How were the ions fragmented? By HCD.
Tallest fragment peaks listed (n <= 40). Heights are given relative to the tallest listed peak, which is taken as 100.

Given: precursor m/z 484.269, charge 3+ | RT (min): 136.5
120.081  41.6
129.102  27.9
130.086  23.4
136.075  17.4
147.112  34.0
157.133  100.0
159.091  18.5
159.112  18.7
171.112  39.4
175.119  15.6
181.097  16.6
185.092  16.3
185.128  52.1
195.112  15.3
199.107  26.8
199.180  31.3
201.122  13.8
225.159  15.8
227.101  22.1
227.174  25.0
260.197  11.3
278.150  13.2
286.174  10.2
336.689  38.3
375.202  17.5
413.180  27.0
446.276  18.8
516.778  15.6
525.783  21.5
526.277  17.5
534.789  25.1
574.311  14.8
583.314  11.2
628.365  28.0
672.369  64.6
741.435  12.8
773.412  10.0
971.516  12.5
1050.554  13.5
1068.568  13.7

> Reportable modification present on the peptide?
No, none to report.

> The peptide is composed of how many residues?
13 residues.

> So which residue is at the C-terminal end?
K, that is, lysine.

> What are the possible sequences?
  ALTPPPTTPEWIK (prob. 99%)

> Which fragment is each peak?
a2 at 157.133, y5 at 672.369, b2 at 185.128, int TP-CO at 171.112, y5++ at 336.689, y1 at 147.112, y1-H2O at 129.102, int PEW at 413.180, int TP at 199.107, y9++ at 534.789, y1-NH3 at 130.086, int PE at 227.101, y9-H2O++ at 525.783, y3 at 446.276, immonium W at 159.091, y9-NH3++ at 526.277, int TP-H2O at 181.097, int PP at 195.112, y10-H2O++ at 574.311, y9 at 1068.568, y9-H2O at 1050.554, y8 at 971.516, y2 at 260.197, y10++ at 583.314, b3 at 286.174, y6 at 773.412